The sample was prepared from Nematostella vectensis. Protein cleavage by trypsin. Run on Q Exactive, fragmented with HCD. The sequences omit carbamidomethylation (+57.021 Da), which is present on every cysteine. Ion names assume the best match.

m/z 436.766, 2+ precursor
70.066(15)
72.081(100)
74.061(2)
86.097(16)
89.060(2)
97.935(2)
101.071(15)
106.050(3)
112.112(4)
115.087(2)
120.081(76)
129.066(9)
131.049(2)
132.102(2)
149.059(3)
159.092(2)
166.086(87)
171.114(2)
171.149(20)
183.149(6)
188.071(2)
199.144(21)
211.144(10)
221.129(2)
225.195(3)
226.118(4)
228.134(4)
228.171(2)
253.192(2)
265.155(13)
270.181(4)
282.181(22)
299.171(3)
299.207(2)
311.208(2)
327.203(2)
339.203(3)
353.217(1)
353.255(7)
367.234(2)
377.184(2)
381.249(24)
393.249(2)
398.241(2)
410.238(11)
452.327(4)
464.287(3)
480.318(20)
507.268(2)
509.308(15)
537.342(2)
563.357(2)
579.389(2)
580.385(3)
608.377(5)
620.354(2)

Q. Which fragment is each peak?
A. 70.066 imm. P, 72.081 imm. V, 86.097 imm. L/I, 101.071 a2, 120.081 imm. F, 129.066 b2, 166.086 y1, 171.114 int(AV), 171.149 int(VV-CO), 183.149 int(PL-CO), 199.144 int(VV), 211.144 int(PL), 226.118 b3, 265.155 y2, 270.181 int(AVV), 282.181 int(APL), 311.208 a4, 339.203 b4, 353.217 int(APLA), 381.249 int(PLAV), 410.238 b5, 480.318 int(PLAVV), 509.308 b6, 579.389 int(PLAVVV), 580.385 a7, 608.377 b7

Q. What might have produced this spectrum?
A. GAPLAVVVF (0.99)

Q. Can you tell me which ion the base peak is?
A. That peak, m/z 72.081, is imm. V: the immonium ion of valine.

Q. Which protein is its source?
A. Large ribosomal subunit protein uL2 (NEMVEDRAFT_v1g234970, A7S5T9), residues 55 to 63.

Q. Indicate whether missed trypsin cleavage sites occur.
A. No missed cleavages.

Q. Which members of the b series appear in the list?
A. b2, b3, b4, b5, b6 and b7.